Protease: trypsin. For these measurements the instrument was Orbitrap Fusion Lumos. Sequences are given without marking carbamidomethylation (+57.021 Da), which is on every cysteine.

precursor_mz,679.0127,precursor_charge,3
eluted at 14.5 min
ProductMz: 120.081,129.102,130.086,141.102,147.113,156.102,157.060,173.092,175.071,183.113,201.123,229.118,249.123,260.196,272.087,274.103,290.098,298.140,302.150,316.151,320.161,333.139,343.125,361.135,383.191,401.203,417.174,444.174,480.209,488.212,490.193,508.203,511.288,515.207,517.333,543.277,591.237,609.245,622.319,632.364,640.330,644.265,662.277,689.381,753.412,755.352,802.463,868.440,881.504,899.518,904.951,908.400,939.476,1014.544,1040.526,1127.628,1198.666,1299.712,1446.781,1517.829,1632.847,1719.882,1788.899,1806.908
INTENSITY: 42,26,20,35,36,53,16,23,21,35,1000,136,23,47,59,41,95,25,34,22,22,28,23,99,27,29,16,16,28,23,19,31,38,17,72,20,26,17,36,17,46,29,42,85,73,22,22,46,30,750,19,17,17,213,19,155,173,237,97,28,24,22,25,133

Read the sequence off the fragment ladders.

Given a precursor m/z of 679.0127 and a charge of 3+, the neutral mass equals 2034.016 Da.

Beginning at water plus a proton (19.018), read the y ions from the C-terminus:
y1 147.113: +128.095 = K
y2 260.196: +113.083 = L/I
y4 517.333: +257.137 = tentatively E + K, or R + T, order unknown
y5 632.364: +115.031 = D
y6 689.381: +57.017 = G
y7 802.463: +113.082 = L/I
y8 899.518: +97.055 = P
y9 1014.544: +115.026 = D
y10 1127.628: +113.084 = L/I
y11 1198.666: +71.038 = A
y12 1299.712: +101.046 = T
y13 1446.781: +147.069 = F
y14 1517.829: +71.048 = A
y15 1632.847: +115.018 = D
y16 1719.882: +87.035 = S
y17 1806.908: +87.026 = S
From the final y ion to the whole peptide (MH+): 228.12 = tentatively D + L/I, or E + V, order unknown

Starting from a proton (1.007), the b series reads from the N-terminus:
b2 229.118: +228.111 = tentatively D + L/I, or E + V, or M + P, order unknown
b3 316.151: +87.033 = S
b? 908.400: +592.249 = an unassigned stretch

That gives <228.111>SSDAFTALDPLGD<257.137>LK; these steps do not settle the rest. L stands for leucine or isoleucine, which have the same mass.

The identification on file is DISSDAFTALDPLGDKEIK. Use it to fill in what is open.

Gap 228.111 -> DI (228.111)
Gap 257.137 -> KE (257.138)
The whole peptide comes to 2034.016 Da, against 2034.016 measured.

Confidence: high
Identified fragments: 120.081 = immonium F, 129.102 = y1-H2O, 130.086 = y1-NH3, 147.113 = y1, 157.060 = int(SS-H2O), 173.092 = int(TA), 175.071 = int(SS), 201.123 = a2, 229.118 = b2, 249.123 = int(FT), 260.196 = y2, 272.087 = int(SSD-H2O), 274.103 = int(SDA), 290.098 = int(SSD), 298.140 = b3-H2O, 302.150 = int(AFT-H2O), 316.151 = b3, 320.161 = int(AFT), 361.135 = int(SSDA), 383.191 = int(DPLG), 401.203 = int(TALD), 511.288 = int(PLGDK), 517.333 = y4, 632.364 = y5, 640.330 = int(PLGDKE), 689.381 = y6, 802.463 = y7, 881.504 = y8-H2O, 899.518 = y8, 908.400 = b9, 1014.544 = y9, 1127.628 = y10, 1198.666 = y11, 1299.712 = y12, 1446.781 = y13, 1517.829 = y14, 1632.847 = y15, 1719.882 = y16, 1788.899 = y17-H2O, 1806.908 = y17